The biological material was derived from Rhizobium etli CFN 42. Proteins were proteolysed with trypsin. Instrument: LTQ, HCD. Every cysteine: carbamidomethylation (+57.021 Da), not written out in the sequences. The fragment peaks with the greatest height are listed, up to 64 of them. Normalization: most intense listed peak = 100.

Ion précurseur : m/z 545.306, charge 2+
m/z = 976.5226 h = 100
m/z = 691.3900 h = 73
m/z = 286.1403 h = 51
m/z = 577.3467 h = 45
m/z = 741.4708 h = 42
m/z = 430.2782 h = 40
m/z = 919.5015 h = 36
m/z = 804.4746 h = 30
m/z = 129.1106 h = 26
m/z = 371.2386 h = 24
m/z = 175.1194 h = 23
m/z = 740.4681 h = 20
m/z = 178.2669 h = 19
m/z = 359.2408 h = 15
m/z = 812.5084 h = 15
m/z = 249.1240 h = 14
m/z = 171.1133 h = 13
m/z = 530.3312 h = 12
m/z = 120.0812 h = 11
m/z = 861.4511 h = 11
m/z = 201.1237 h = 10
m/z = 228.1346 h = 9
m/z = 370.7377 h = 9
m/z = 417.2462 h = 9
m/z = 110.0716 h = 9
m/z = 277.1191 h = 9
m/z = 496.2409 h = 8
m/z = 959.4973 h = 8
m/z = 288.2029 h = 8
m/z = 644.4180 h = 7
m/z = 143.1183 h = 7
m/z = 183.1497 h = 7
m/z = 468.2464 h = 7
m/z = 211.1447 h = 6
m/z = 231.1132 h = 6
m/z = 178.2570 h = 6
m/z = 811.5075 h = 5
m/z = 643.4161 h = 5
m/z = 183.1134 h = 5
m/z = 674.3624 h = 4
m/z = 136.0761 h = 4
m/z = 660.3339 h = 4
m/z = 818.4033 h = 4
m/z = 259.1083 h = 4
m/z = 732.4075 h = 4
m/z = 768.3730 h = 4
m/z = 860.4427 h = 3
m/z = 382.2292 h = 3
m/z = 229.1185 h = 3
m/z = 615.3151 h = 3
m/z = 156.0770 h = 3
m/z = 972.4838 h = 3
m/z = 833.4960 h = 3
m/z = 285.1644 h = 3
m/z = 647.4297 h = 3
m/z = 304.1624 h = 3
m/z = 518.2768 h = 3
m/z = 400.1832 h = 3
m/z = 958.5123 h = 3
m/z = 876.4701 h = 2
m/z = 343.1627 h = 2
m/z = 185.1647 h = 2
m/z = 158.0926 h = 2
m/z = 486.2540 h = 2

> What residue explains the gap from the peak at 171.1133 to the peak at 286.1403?
The observed gap, 115.0270, agrees with the residue mass of aspartate (D), 115.0269.

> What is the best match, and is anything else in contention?
IGDLNFAALR
Estimated confidence: almost certain, 99%

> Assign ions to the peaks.
175.1194 y1; 288.2029 y2; 359.2408 y3; 430.2782 y4; 577.3467 y5; 691.3900 y6; 804.4746 y7; 919.5015 y8; 976.5226 y9; 171.1133 b2; 286.1403 b3; 660.3339 b6; 158.0926 y1-NH3; 674.3624 y6-NH3; 958.5123 y9-H2O; 959.4973 y9-NH3; 496.2409 b5-NH3; 143.1183 a2; 201.1237 DL-CO internal; 228.1346 LN internal; 229.1185 DL internal; 343.1627 DLN internal; 400.1832 GDLN internal; 120.0812 imm F
Likely co-fragmented peptide: EFAPLIIER/2 at m/z 544.31, with 277.1191 b2; 304.1624 y2; 417.2462 y3; 530.3312 y4; 643.4161 y5; 740.4681 y6; 811.5075 y7